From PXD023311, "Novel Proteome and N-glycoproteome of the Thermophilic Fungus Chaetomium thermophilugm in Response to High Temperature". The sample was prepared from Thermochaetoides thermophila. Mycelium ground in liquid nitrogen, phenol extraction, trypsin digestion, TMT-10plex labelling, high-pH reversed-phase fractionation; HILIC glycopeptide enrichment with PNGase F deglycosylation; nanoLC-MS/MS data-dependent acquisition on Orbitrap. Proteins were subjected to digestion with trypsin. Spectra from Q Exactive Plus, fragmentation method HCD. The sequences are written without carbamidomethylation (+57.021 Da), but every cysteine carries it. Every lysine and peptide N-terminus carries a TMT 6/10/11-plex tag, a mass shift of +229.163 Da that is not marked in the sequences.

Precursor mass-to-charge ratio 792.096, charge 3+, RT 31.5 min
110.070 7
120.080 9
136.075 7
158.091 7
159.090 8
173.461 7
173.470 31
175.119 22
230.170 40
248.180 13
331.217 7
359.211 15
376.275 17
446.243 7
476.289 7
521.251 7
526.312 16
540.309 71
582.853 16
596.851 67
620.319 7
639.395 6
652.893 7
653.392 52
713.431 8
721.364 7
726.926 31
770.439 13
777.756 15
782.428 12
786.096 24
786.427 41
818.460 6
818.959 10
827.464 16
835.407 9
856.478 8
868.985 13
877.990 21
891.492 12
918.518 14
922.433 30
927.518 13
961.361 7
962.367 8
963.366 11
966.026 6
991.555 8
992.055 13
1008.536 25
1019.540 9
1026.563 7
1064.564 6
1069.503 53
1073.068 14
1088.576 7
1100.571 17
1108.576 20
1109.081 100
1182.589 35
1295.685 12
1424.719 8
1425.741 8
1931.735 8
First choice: ESFKEIIFSNTVQSMR - near certain, 99%
Calculated monoisotopic mass: 2373.2768 Da | Intensity explained: 66% | Cleavages seen: 14 of 15 | Protein's organism: Chaetomium thermophilum | Residues the ladder does not order: S14-M15
Fragment ions: 120.08 -> Imm-F | 158.09 -> y1-NH3 | 175.12 -> y1 | 230.17 -> whole tag | 331.22 -> a1 | 359.21 -> b1 | 446.24 -> b2 | 521.25 -> y4 | 540.31 -> b5++ | 596.85 -> b6++ | 620.32 -> y5 | 653.39 -> b7++ | 721.36 -> y6 | 726.93 -> b8++ | 770.44 -> b9++ | 786.10 -> precursor-H2O+++ | 786.43 -> precursor-NH3+++ | 818.46 -> b10-H2O++ | 818.96 -> b10-NH3++ | 827.46 -> b10++ | 835.41 -> y7 | 868.99 -> b11-H2O++ | 877.99 -> b11++ | 891.49 -> y13++ | 918.52 -> b12-H2O++ | 922.43 -> y8 | 927.52 -> b12++ | 991.56 -> b13++ | 992.06 -> b13++ M+1 | 1008.54 -> y15++ | 1026.56 -> b14-NH3++ | 1069.50 -> y9 | 1100.57 -> b15++ | 1182.59 -> y10 | 1295.69 -> y11 | 1424.72 -> y12